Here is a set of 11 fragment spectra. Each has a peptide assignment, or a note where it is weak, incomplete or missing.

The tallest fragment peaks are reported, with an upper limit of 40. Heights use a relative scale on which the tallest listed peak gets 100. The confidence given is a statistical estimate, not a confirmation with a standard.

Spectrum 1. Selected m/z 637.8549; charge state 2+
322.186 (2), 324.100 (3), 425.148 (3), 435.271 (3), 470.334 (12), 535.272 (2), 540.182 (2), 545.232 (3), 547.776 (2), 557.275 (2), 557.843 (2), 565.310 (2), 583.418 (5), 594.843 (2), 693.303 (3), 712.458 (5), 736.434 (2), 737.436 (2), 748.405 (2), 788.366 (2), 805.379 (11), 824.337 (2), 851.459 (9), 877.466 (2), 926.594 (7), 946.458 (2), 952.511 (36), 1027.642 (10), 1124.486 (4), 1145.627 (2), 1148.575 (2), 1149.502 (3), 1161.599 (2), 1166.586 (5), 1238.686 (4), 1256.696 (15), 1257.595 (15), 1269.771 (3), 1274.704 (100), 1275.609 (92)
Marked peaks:
470.334 → y_4
583.418 → y_5 +I
712.458 → y_6 +E
926.594 → y_7 +K(+86.04)
1027.642 → y_8 +T
557.843 → y_9 2+ +S
805.379 → b_6
1274.704 → prec
Proposed sequence: C(+57.02)STK(+86.04)EIPIIK (confidence 40%); alternatively none of these (confidence 60%)

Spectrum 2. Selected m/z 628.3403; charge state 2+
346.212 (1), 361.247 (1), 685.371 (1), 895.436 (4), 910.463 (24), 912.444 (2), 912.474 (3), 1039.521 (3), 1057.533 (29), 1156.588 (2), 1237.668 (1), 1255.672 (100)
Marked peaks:
361.247 → y_2 +K(+86.04)K
910.463 → y_7
1057.533 → y_8 +F
1156.588 → y_9 +V
346.212 → b_3 +VVF
895.436 → b_8
1039.521 → y_8-H2O
1255.672 → prec
Proposed sequence: VVFPEHADK(+86.04)K (confidence 40%); alternatively none of these (confidence 60%)

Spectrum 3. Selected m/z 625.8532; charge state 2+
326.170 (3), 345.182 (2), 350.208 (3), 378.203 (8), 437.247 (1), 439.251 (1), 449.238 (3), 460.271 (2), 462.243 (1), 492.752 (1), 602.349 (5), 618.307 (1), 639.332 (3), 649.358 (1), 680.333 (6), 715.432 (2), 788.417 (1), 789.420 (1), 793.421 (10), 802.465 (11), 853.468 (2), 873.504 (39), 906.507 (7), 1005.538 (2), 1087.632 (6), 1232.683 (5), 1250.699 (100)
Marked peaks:
460.271 → y_4
602.349 → y_6 +AA
715.432 → y_7 +I
802.465 → y_8 +S
873.504 → y_9 +A
437.247 → y_9 2+
1087.632 → y_10 +K(+86.04)
378.203 → b_2 +YK(+86.04)
449.238 → b_3 +A
649.358 → b_5 +SI
350.208 → a_2
1250.699 → prec
Proposed sequence: YK(+86.04)ASIAALEAK (confidence 90%)
Molecular formula: C57H95N13O18
Precursor error: +0.0 ppm
Explained intensity: 80%
Bonds covered: 6 of 10
Organism: Mus musculus

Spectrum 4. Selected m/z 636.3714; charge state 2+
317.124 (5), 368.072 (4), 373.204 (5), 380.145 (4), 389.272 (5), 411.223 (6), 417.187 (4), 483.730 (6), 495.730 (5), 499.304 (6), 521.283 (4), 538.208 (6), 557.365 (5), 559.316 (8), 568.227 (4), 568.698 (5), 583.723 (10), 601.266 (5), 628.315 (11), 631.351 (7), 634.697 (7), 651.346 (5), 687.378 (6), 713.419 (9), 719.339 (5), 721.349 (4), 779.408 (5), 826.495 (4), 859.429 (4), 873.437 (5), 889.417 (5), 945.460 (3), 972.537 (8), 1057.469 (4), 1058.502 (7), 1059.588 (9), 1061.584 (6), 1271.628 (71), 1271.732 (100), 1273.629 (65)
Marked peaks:
559.316 → y_5
687.378 → y_6 +Q
972.537 → y_8 +AK(+86.04)
1059.588 → y_9 +S
713.419 → b_6
826.495 → b_7 +L
521.283 → y_9-H2O 2+
1271.732 → prec
Proposed sequence: LVSAK(+86.04)QLGVDR (confidence 40%); alternatively none of these (confidence 60%)

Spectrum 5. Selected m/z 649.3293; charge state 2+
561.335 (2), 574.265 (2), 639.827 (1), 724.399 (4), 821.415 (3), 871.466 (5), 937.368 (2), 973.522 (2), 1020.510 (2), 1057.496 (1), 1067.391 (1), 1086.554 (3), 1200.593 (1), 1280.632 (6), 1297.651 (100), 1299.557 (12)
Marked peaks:
561.335 → y_4
724.399 → y_5 +Y
871.466 → y_6 +F
1086.554 → y_8 +NT
1200.593 → y_9 +N
574.265 → b_5
1297.651 → prec
Proposed sequence: PNNTFYATK(+86.04)R (confidence 40%); alternatively none of these (confidence 60%)

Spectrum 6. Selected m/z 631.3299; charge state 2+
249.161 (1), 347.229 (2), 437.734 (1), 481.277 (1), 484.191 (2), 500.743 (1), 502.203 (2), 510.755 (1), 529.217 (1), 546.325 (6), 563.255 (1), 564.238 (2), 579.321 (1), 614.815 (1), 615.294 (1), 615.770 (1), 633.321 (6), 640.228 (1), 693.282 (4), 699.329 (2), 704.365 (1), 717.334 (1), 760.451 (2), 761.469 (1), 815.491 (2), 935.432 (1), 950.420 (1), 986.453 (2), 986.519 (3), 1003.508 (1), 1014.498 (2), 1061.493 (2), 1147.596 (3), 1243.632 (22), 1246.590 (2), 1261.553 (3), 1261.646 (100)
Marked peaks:
347.229 → y_3 +VTK
546.325 → y_5 +AQ
760.451 → y_6 +K(+86.04)
1147.596 → y_10
502.203 → b_6
1014.498 → b_10
986.519 → y_8-NH3
484.191 → b_6-H2O
1261.646 → prec
Proposed sequence: GGSGGWK(+86.04)AQVTK (confidence 40%); alternatively none of these (confidence 60%)

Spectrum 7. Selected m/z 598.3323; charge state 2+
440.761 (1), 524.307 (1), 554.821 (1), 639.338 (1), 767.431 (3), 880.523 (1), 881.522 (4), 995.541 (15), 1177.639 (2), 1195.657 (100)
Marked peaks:
524.307 → y_3 +K(+86.04)YK
639.338 → y_4 +D
767.431 → y_5 +K
880.523 → y_6 +L
440.761 → y_6 2+
995.541 → y_7 +D
554.821 → y_8 2+ +I
1195.657 → prec
Proposed sequence: SIDLKDK(+86.04)YK (confidence 80%); alternatively SIDLKDKYK(+86.04) (confidence 5%); alternatively none of these (confidence 15%)
Organism: Mus musculus

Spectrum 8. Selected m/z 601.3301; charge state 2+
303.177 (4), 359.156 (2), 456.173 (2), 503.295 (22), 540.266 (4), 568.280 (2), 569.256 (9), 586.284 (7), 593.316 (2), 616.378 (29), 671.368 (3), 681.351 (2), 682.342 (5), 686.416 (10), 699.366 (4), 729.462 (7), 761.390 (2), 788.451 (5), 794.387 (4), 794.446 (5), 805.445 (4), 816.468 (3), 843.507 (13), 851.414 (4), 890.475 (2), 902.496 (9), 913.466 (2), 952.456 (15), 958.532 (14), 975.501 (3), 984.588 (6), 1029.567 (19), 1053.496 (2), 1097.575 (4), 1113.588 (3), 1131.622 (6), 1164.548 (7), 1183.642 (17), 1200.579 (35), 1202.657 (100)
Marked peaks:
303.177 → y_2 +QR
503.295 → y_3 +K(+72.02)
616.378 → y_4 +I
729.462 → y_5 +L
843.507 → y_6 +N
958.532 → y_7 +D
1029.567 → y_8 +A
359.156 → b_4
586.284 → b_6 +NL
699.366 → b_7 +I
1113.588 → y_9-NH3
456.173 → b_5-NH3
569.256 → b_6-NH3
681.351 → b_7-H2O
682.342 → b_7-NH3
Proposed sequence: ATADNLIK(+72.02)QR (confidence 90%)
Molecular formula: C50H88N16O18
Precursor error: -0.5 ppm
Explained intensity: 36%
Bonds covered: 7 of 9
Organism: Mus musculus

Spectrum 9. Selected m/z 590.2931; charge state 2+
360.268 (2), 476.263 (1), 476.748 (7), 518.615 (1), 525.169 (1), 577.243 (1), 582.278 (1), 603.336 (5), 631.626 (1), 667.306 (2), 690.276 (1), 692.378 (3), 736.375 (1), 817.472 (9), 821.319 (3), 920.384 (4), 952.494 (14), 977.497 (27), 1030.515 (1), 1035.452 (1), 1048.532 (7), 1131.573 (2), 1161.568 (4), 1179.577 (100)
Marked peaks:
603.336 → y_5
817.472 → y_6 +K(+86.04)
977.497 → y_7 +C(+57.02)
1048.532 → y_8 +A
577.243 → b_4
821.319 → b_6 +ED
920.384 → b_7 +V
1030.515 → y_8-H2O
1179.577 → prec
Proposed sequence: MAC(+57.02)K(+86.04)EDVLK (confidence 90%)
Molecular formula: C49H86N12O17S2
Precursor error: +3.5 ppm
Explained intensity: 79%
Bonds covered: 6 of 8
Organism: Mus musculus

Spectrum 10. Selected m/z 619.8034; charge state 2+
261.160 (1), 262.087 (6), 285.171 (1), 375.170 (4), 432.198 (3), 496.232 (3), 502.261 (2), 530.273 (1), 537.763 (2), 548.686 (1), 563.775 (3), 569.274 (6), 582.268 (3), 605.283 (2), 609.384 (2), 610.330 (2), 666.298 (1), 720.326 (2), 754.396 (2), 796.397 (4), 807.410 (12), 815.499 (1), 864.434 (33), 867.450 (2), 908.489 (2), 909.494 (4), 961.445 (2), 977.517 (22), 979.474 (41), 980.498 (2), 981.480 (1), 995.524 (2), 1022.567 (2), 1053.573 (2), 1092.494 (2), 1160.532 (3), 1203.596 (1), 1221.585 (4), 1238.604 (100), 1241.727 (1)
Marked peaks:
496.232 → y_4
807.410 → y_6 +PK(+86.04)
864.434 → y_7 +G
977.517 → y_8 +L
569.274 → y_9 2+ +C(+57.02)
262.087 → b_2 +TC(+57.02)
375.170 → b_3 +L
432.198 → b_4 +G
961.445 → b_8
1092.494 → b_9 +M
1238.604 → prec
Proposed sequence: TC(+57.02)LGPK(+86.04)SMMK (confidence 65%); alternatively none of these (confidence 35%)

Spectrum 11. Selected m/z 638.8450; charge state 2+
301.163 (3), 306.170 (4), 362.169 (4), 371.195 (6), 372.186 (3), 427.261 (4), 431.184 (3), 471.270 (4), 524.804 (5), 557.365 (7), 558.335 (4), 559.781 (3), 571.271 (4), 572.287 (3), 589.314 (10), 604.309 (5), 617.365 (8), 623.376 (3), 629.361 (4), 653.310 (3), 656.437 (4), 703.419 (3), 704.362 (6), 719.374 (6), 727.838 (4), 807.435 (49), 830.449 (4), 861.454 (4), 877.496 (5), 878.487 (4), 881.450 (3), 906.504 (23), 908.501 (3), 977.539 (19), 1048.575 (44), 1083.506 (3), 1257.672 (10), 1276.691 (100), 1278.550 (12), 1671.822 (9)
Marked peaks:
807.435 → y_6
906.504 → y_7 +V
977.539 → y_8 +A
1048.575 → y_9 +A
589.314 → y_10 2+ +E
371.195 → b_4
1276.691 → prec
Proposed sequence: VEAAVGK(+72.02)DLFR (confidence 85%); alternatively none of these (confidence 15%)
Molecular formula: C57H93N15O18
Precursor error: -5.4 ppm
Explained intensity: 61%
Bonds covered: 5 of 10
Organism: Mus musculus

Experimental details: Species of origin: Mus musculus. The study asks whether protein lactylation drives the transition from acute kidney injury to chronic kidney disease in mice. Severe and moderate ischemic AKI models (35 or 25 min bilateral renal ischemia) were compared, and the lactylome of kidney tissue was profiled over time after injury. Proteolytic enzyme: trypsin. Spectrometer: timsTOF Pro. Charge deconvolution was applied to those fragments whose charge was readable.